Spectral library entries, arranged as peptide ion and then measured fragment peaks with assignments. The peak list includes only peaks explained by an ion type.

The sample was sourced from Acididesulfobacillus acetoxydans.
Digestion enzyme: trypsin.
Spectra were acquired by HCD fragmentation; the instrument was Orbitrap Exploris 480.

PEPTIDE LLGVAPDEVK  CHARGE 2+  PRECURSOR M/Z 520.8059
129.103 64 y1-H2O
130.087 6 y1-NH3
147.114 10 y1
199.181 80 a2
227.176 22 b2
228.136 5 internal-GVA
268.165 7 internal-VAP
284.198 14 b3
342.131 8 internal-PDE
413.171 6 internal-APDE
441.198 7 internal-PDEV
587.306 49 y5
658.345 45 y6
757.407 8 y7
814.435 100 y8
927.518 15 y9
Reliability: 99%